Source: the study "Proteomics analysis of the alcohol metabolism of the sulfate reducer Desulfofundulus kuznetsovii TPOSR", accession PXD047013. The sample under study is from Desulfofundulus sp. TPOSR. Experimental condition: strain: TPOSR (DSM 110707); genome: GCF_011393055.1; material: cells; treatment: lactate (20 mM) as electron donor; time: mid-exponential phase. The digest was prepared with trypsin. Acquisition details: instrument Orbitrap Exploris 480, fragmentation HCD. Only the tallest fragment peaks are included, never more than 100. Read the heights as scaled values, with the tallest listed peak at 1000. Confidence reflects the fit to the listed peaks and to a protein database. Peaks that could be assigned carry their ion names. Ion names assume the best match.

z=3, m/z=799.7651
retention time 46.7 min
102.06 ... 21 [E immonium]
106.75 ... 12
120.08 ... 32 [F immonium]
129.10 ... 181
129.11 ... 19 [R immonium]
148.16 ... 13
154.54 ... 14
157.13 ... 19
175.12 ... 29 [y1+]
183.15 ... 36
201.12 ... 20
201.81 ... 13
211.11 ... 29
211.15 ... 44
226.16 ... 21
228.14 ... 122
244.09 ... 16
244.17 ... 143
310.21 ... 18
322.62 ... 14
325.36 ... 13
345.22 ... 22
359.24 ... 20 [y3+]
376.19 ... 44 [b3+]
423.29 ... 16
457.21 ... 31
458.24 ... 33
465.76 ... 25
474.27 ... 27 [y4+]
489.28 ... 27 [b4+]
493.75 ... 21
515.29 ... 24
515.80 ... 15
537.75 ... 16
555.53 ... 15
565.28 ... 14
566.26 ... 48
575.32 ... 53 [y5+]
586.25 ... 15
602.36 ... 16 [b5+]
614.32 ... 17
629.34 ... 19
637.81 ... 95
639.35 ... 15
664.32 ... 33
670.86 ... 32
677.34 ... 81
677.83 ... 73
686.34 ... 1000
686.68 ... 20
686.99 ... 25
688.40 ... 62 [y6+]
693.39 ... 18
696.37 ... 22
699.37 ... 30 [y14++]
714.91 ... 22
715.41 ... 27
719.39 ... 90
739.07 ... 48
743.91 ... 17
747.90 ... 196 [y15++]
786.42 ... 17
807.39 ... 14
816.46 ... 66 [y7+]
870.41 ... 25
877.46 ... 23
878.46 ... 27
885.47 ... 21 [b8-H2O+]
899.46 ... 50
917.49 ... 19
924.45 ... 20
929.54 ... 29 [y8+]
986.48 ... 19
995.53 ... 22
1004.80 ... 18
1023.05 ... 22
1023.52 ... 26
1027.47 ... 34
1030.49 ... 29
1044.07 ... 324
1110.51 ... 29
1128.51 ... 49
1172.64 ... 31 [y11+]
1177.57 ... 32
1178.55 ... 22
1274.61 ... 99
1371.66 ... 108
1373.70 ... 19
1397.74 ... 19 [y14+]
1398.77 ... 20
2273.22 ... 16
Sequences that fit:
1. IFDILAETPPGAGGEIQLTDALR (confidence 0.99)
Modified residues: none
Chemical formula: C107H173N27O35
Precursor mass error: +6.1 ppm
Explained intensity: 17%
Bond coverage: 13 of 22
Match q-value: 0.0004
Precursor neutral mass: 2396.273 Da